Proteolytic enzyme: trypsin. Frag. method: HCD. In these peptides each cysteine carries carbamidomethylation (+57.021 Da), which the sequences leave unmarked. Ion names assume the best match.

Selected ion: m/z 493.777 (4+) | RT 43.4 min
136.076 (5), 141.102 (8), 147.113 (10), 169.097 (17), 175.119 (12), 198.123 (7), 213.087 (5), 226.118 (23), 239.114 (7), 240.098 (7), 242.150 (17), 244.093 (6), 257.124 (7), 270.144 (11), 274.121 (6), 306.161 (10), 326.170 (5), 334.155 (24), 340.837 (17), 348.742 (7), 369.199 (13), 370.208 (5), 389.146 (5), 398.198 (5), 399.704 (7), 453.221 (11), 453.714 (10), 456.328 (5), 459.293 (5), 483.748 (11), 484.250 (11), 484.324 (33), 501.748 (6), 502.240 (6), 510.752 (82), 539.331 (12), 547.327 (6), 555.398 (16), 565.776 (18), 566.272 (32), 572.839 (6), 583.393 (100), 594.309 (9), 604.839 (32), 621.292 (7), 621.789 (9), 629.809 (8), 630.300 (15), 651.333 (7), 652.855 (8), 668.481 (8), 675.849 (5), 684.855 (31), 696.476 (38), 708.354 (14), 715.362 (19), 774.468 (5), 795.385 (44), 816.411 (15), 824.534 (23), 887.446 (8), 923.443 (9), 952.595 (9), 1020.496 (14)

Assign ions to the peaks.
  583.393 b(5)
  510.752 y(10)(2+)
  795.385 y(8)
  696.476 b(6)
  484.324 b(4)
  566.272 y(11)-NH3(2+)
  824.534 b(7)
  226.118 int(QP)
  565.776 y(11)-H2O(2+)
  242.150 int(LQ)
  340.837 y(10)(3+)
  555.398 a(5)
  630.300 y(12)-NH3(2+)
  708.354 y(7)
  1020.496 y(10)
  369.199 y(3)
  175.119 y(1)
  453.221 y(9)-H2O(2+)
  453.714 y(9)-NH3(2+)
  952.595 b(8)
  923.443 y(9)
  594.309 y(5)
  629.809 y(12)-H2O(2+)
  668.481 a(6)
  348.742 b(6)(2+)
  257.124 int(QQ)
  198.123 int(QP-CO)
  651.333 y(6)
  501.748 y(10)-H2O(2+)
  502.240 y(10)-NH3(2+)
  398.198 y(8)(2+)
  456.328 a(4)
  370.208 int(LQQ)
  326.170 y(6)(2+)

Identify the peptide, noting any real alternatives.
RITLVLQQPQSGGPQGHR (0.99)

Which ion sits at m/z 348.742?
That peak, m/z 348.742, is b(6)(2+): the first 6 residues (RITLVL), charge 2+.

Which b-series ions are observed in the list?
b4, b5, b6, b7 and b8.

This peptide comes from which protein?
Chromodomain-helicase-DNA-binding protein 8 (CHD8, Q9HCK8), residues 286 to 303.

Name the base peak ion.
The peak at m/z 583.393 is assigned to b(5), which represents the first 5 residues (RITLV), charge 1+.